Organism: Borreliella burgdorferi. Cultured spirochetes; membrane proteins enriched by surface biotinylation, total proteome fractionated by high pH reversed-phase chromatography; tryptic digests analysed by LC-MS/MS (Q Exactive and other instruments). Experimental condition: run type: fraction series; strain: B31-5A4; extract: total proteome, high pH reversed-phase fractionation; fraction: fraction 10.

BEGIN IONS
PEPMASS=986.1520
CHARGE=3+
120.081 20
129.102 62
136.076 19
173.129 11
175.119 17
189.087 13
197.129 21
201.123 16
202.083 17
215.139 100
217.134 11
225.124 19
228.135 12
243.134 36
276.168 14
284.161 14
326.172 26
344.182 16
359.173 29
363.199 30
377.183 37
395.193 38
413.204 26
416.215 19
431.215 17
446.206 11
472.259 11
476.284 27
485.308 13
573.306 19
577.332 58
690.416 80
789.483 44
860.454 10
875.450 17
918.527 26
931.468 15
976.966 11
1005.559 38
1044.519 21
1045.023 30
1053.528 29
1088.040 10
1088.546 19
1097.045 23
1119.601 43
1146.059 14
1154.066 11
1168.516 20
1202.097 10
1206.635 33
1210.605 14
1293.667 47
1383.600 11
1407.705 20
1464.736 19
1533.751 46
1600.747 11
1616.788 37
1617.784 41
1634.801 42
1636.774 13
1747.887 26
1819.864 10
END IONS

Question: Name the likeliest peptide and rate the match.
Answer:
#1 [Acetyl]-ELTSLNSPFNLM[Oxidation]SGNSSNSEVLTLSTR (prob. 0.90)

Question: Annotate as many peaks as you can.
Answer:
F immonium	120.081
y1	175.119
y2	276.168
internal-PFN	359.173
y3	363.199
internal-TSLN	416.215
internal-NSPF	446.206
internal-PFNL	472.259
y4	476.284
y5	577.332
y6	690.416
y7	789.483
y8	918.527
y9	1005.559
y10	1119.601
y11	1206.635
y12	1293.667
y13	1407.705
y14	1464.736
y15-H2O	1533.751
y16-CH4SO	1634.801
y17-CH4SO	1747.887

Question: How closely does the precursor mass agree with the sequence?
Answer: From the calculated m/z, 986.1450, an error of +7.1 ppm follows.

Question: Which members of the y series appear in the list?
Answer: y1, y2, y3, y4, y5, y6, y7, y8, y9, y10, y11, y12, y13 and y14.

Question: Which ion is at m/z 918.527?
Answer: Ion y8 is the peak at m/z 918.527: the last 8 residues (EVLTLSTR), charge 1+.